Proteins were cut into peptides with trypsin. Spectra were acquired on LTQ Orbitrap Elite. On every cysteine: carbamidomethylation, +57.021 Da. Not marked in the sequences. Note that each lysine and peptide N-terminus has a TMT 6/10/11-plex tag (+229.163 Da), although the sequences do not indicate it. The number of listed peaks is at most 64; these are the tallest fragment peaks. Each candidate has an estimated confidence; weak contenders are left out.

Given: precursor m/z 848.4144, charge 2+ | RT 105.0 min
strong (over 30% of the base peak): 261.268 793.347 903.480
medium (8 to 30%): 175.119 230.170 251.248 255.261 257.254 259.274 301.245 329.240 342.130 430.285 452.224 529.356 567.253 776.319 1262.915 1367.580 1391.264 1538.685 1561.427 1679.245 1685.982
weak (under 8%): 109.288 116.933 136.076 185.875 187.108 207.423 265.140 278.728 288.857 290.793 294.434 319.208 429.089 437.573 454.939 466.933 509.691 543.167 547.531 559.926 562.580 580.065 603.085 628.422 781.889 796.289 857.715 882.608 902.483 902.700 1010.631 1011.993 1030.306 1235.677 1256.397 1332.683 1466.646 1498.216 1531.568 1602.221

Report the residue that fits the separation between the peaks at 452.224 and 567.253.
gap=115.029; residue=aspartate (D); residue mass=115.027

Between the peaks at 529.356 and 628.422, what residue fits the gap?
Gap of 99.066 observed, consistent with residue mass 99.068 for valine (V).

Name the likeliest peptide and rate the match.
VTVVCDPEDYNR, firm

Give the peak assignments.
175.119: y1 | 452.224: y3 | 567.253: y4 | 793.347: y6 | 1367.580: y11 | 329.240: b1 | 430.285: b2 | 529.356: b3 | 628.422: b4 | 903.480: b6 | 776.319: y6-NH3 | 301.245: a1 | 342.130: internal DPE | 136.076: immonium Y | 230.170: tag ion

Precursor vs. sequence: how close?
Calculated m/z 848.4141 implies an error of +0.3 ppm.

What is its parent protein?
Bifunctional purine biosynthesis protein ATIC (MGAL_10B056765, A0A8B6CPA4), residues 143 to 154.

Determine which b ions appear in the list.
b1, b2, b3, b4 and b6.